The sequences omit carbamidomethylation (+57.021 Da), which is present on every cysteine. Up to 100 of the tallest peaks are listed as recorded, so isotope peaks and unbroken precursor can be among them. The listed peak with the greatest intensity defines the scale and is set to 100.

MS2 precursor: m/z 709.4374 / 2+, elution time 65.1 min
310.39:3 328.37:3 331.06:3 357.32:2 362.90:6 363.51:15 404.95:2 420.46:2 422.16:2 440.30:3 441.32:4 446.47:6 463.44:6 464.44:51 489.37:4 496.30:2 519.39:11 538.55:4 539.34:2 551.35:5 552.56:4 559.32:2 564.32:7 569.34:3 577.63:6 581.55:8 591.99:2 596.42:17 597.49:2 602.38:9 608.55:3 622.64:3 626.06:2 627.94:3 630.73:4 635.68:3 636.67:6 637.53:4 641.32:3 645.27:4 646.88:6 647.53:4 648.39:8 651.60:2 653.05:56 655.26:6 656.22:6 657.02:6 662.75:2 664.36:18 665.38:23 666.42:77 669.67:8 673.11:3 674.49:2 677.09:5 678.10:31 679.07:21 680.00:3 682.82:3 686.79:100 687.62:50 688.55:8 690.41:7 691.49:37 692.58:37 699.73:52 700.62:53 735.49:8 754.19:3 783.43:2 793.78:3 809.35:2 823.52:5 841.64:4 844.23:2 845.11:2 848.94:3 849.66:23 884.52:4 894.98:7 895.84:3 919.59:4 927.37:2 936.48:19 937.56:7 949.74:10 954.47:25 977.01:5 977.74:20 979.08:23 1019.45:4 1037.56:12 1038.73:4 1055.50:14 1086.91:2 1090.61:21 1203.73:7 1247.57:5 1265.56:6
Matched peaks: 363.51 y3+ +PIK[+6.0201]; 464.44 y4+ +T; 664.36 y6+ +SI; 735.49 y7+ +A; 849.66 y8+ +N; 977.74 y9+ +Q; 1090.61 y10+ +L; 1203.73 y11+ +I; 602.38 y11++; 653.05 y12++ +T; 328.37 b3+ +ITI; 441.32 b4+ +L; 569.34 b5+ +Q; 841.64 b8+ +NAS; 954.47 b9+ +I; 1055.50 b10+ +T; 310.39 b3-H2O+; 551.35 b5-H2O+; 665.38 b6-H2O+; 666.42 b6-NH3+; 823.52 b8-H2O+; 936.48 b9-H2O+; 1037.56 b10-H2O+; 700.62 parent-H2O++
Proposed sequence: ITILQNASITPIK[+6.0201] - 99%
Elemental formula: C58[13C]6H114N16O19 | Calculated monoisotopic mass: 1416.8647 Da | Explained intensity: 42% | Bond coverage: 10 of 12 | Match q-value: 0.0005 | Species: Mus musculus | Neutral mass: 1416.860 Da | Stretches of unproven order: P11-K13

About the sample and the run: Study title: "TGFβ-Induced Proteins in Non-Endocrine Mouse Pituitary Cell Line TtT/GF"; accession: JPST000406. The sample was sourced from Mus musculus. Sample conditions: strain: TtT/GF; material: cultured cells; silac mix: vehicle (light) and TGFβ (heavy); fraction: fraction 23. The peptides result from digestion with trypsin. Mass spectrometer used: LTQ Orbitrap. Fragments were measured at unit resolution, so match them within 0.5 m/z.